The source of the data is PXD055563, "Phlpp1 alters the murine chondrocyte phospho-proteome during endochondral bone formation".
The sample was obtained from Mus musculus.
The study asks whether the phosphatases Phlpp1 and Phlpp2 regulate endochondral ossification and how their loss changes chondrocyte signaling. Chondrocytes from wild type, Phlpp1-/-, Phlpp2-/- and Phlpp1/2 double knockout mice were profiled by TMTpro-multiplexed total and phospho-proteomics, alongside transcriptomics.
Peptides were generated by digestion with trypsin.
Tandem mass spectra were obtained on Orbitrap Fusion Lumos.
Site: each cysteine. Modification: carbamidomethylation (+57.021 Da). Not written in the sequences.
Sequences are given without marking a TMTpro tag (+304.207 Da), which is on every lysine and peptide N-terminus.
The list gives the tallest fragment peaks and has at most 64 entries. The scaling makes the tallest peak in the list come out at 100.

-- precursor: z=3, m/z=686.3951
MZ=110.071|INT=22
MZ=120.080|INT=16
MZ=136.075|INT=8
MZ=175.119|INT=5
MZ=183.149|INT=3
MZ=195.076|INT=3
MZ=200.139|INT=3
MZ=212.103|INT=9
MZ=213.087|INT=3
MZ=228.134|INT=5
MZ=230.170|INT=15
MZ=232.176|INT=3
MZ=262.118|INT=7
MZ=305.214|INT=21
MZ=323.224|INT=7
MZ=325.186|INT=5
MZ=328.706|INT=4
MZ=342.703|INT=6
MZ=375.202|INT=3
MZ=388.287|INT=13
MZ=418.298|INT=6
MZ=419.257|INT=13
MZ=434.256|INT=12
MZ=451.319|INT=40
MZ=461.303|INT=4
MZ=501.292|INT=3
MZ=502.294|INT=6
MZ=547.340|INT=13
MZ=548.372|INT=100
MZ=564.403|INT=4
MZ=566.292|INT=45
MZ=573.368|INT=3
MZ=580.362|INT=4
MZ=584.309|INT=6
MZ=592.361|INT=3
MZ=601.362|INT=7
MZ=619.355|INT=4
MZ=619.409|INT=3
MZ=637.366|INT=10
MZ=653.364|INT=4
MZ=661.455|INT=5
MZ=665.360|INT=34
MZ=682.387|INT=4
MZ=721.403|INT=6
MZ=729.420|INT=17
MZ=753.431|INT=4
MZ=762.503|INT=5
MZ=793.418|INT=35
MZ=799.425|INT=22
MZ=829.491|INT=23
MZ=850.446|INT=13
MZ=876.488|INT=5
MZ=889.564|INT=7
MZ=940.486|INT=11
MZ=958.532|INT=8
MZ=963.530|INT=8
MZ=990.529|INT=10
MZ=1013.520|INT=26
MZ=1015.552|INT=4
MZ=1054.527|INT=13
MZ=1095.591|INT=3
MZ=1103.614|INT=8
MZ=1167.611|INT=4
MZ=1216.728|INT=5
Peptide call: NM(ox)VQFNLQTLPK
ID confidence: very strong
Other candidates: none in contention
Modified residues: oxidation on M2
Mass error: -0.1 ppm
Share of listed intensity explained: 58%
Cleavages seen: 11 of 11
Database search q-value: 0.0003
Source protein: Eukaryotic translation initiation factor 3 subunit D (Eif3d, O70194)
Position in protein: 113-124
Taxon: Mus musculus
Neutral mass: 2056.163 Da
Residues the ladder does not order: none
Peaks accounted for: 120.080 imm(F); 200.139 internal VQ-CO; 228.134 internal VQ; 262.118 internal FN; 305.214 intact tag; 375.202 internal VQF; 419.257 b1; 451.319 y1; 502.294 b2-CH4SO; 548.372 y2; 566.292 b2; 601.362 b3-CH4SO; 637.366 a3; 661.455 y3; 665.360 b3; 729.420 b4-CH4SO; 762.503 y4; 793.418 b4; 876.488 b5-CH4SO; 940.486 b5; 990.529 b6-CH4SO; 1054.527 b6; 1103.614 b7-CH4SO; 1167.611 b7